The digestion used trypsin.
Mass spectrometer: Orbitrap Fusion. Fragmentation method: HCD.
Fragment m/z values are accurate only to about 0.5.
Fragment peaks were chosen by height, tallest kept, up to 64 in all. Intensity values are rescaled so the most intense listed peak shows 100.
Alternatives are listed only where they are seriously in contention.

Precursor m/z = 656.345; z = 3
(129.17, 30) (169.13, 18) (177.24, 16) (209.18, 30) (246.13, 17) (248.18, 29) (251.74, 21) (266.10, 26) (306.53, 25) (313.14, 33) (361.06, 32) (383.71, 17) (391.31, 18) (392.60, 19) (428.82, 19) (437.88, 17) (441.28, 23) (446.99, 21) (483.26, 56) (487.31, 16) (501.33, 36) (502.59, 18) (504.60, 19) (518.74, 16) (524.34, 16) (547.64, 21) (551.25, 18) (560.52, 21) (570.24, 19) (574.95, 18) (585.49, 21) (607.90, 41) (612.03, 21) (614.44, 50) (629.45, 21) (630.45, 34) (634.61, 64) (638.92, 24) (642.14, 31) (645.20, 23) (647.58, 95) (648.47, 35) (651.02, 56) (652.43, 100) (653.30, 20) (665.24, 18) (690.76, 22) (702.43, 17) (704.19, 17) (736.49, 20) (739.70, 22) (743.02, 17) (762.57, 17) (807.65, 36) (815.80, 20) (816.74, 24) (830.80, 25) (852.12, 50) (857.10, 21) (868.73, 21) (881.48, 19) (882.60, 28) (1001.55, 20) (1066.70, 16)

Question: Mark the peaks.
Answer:
  501.33 y_5
  629.45 y_6
  383.71 y_7²⁺
  881.48 y_8
  547.64 y_10²⁺
  129.17 b_2
  266.10 b_3
  169.13 b_4²⁺
  702.43 b_7
  437.88 b_9²⁺
  487.31 b_10²⁺
  762.57 b_15²⁺
  483.26 y_5-H2O
  248.18 b_3-H2O
  428.82 b_9-H2O²⁺

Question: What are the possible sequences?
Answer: GAHAHDIATVIDHQGVAVR, 99%